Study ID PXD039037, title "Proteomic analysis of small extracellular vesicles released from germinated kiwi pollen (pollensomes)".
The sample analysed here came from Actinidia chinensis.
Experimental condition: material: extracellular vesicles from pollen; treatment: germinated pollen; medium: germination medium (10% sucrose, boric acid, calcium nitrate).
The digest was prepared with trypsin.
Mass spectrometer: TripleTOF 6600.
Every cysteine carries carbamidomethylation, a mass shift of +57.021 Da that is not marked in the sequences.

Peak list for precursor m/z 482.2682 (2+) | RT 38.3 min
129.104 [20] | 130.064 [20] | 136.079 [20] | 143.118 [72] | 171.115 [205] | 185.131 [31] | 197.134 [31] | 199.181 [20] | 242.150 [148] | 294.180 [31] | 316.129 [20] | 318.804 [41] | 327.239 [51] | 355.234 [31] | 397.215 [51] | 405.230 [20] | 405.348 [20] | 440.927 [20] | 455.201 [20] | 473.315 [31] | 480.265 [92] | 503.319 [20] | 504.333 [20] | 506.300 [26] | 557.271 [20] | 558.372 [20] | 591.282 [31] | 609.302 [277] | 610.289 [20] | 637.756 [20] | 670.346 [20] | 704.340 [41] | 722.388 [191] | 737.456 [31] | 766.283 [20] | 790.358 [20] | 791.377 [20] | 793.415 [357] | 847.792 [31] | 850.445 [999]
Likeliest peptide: LGALEWFK
Match confidence: confident, 99%
Molecular formula: C48H70N10O11
Calculated monoisotopic mass: 962.5226 Da
Mass error: -0.7 ppm
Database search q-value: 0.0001
Observed mass: 962.522 Da
Peaks accounted for: {"y2": 294.180, "y3": 480.265, "y4": 609.302, "y5": 722.388, "y6": 793.415, "y6^2": 397.215, "y7": 850.445, "b2": 171.115, "b3": 242.150, "b4": 355.234, "b6": 670.346, "y4-18": 591.282, "a2": 143.118, "a4": 327.239, "internal-EW": 316.129}